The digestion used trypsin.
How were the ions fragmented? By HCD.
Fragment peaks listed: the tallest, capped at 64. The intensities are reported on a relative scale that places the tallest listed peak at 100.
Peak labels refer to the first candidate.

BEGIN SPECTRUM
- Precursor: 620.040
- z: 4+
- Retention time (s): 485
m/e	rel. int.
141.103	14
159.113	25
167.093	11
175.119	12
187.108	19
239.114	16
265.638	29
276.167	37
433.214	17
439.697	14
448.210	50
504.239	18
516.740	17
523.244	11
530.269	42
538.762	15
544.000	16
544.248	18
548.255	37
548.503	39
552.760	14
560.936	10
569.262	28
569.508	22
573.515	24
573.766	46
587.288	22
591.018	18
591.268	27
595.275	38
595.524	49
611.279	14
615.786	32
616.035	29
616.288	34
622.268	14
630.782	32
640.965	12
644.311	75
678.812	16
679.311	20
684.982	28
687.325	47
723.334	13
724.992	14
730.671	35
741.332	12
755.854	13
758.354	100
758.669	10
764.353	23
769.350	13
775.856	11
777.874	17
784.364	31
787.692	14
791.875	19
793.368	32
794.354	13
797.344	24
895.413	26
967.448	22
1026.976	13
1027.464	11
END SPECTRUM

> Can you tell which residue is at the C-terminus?
R (arginine).

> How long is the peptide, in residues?
It has 24 residues.

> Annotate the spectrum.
{"y1 +R": 175.119, "y5": 433.214, "y6 +P": 530.269, "y6 2+": 265.638, "y7 +G": 587.288, "y8 +G": 644.311, "y9 +N": 758.354, "y10 +H": 895.413, "y10 2+": 448.210, "y11 2+ +H": 516.740, "y12 2+ +N": 573.766, "y13 2+ +N": 630.782, "y14 2+ +L": 687.325, "y15 2+ +H": 755.854, "y15 3+": 504.239, "y16 2+ +G": 784.364, "y16 3+": 523.244, "y17 3+ +L": 560.936, "y20 2+ +DQE": 1026.976, "y20 3+": 684.982, "y21 3+ +H": 730.671, "y21 4+": 548.255, "y22 3+ +T": 764.353, "y22 4+": 573.515, "y23 3+ +S": 793.368, "y23 4+": 595.275, "b2 +VS": 187.108, "b7": 797.344, "b9 +LG": 967.448, "b10 2+ +H": 552.760, "b14 2+": 791.875, "y9-NH3": 741.332, "y10-NH3 2+": 439.697, "y13-NH3 2+": 622.268, "y14-NH3 2+": 678.812, "y16-NH3 2+": 775.856, "b10-NH3 2+": 544.248, "a2": 159.113, "a7": 769.350, "parent-NH3 4+": 615.786, "int(TH)": 239.114, "y21 4+ isotope": 548.503, "y23 4+ isotope": 595.524, "parent-NH3 4+ isotope": 616.035, "parent-NH3 4+ 2nd isotope": 616.288, "y14-NH3 2+ isotope": 679.311}

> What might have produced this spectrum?
#1 VSTHDQELGHLNNHHNGGPGGSGR	99%